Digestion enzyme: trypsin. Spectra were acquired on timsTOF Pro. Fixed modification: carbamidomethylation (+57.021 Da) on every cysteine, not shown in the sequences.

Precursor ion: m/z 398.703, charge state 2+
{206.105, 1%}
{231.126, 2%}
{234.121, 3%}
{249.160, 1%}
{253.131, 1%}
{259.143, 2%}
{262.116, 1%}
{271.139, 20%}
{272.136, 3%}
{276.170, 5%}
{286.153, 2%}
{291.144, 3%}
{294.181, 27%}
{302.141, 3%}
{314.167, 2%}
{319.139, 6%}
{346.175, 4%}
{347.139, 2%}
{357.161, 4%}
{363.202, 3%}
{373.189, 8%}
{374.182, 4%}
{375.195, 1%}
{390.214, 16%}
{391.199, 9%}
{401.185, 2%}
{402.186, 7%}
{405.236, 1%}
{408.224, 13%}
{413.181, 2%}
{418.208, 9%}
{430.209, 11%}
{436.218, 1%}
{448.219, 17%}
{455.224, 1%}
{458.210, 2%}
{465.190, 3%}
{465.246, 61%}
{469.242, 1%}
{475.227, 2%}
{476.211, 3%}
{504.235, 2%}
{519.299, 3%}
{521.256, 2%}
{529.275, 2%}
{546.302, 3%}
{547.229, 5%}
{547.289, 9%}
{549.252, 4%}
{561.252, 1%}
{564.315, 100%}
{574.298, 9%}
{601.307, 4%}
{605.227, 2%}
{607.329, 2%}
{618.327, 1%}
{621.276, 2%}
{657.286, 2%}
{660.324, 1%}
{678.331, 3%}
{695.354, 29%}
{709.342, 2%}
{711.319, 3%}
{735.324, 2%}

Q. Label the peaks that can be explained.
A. 294.181 = y2; 408.224 = y3; 465.246 = y4; 564.315 = y5; 695.354 = y6; 276.170 = y2-H2O; 390.214 = y3-H2O; 391.199 = y3-NH3; 448.219 = y4-NH3; 547.289 = y5-NH3; 678.331 = y6-NH3; 262.116 = int. NF; 271.139 = int. VGN; 319.139 = int. GNF; 418.208 = int. VGNF

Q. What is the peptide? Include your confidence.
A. TMVGNFK
Match probability: 99%
Other possibilities: none close

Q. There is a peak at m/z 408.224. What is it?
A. You are looking at y3 at m/z 408.224, which corresponds to the last 3 residues (NFK), charge 1+.